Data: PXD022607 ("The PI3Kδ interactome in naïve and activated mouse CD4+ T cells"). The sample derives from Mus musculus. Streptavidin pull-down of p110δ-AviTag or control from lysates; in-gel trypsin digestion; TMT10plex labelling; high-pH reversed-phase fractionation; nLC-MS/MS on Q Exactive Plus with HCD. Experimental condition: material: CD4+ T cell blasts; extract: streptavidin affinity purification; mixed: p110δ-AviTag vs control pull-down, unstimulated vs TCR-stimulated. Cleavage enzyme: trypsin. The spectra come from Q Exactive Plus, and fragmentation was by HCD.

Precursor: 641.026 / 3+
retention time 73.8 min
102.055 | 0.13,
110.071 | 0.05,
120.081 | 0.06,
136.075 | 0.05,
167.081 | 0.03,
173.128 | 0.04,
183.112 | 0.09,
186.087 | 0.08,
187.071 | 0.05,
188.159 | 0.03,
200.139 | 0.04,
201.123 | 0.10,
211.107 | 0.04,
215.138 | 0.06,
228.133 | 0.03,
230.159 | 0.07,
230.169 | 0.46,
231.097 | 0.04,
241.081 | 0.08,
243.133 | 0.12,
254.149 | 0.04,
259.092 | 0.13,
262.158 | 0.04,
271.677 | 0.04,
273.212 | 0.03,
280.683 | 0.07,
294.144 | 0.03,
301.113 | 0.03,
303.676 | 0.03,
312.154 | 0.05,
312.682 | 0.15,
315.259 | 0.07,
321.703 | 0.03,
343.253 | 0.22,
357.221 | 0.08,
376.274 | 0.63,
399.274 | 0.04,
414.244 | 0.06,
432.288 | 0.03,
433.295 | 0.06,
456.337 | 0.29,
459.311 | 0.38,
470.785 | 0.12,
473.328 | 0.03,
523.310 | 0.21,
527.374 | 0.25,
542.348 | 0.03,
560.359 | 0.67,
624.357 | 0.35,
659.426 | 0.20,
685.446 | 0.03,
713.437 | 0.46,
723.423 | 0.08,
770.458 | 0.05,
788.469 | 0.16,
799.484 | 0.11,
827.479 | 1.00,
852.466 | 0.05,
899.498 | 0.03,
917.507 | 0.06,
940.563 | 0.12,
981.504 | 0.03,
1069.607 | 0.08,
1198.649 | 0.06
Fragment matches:
ion	m/z
immonium E	102.06
int. VT-CO	173.13
int. VT-H2O	183.11
int. AN	186.09
int. AD	187.07
int. NL-CO	200.14
int. VT	201.12
int. LE-CO	215.14
int. NL	228.13
y_2-CH4SO^2	230.16
intact tag	230.17
int. EE-CO	231.10
int. EE-H2O	241.08
int. LE	243.13
int. EE	259.09
y_2^2	262.16
y_3-CH4SO^2	280.68
int. DAN	301.11
y_3-H2O^2	303.68
y_3^2	312.68
a_1	315.26
b_1	343.25
y_1	376.27
b_2	456.34
y_2-CH4SO	459.31
y_2	523.31
b_3	527.37
y_3-CH4SO	560.36
y_3	624.36
y_4-CH4SO	659.43
a_5	685.45
b_5	713.44
y_4	723.42
y_5-CH4SO	788.47
a_6	799.48
b_6	827.48
y_5	852.47
y_6-CH4SO	917.51
b_7	940.56
y_6	981.50
b_8	1069.61
b_9	1198.65
Likeliest peptide: [+229.1629]-LLADANLEEVTM[+15.9949]K[+229.1629]
Confidence in the match: 99%
Mods: a TMT 6/10/11-plex tag on the N-terminus, oxidation on M12 and a TMT 6/10/11-plex tag on K13
Intensity explained: 88%
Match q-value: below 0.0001
Protein's organism: Mus musculus
Order not fixed by the main ion series: D4-A5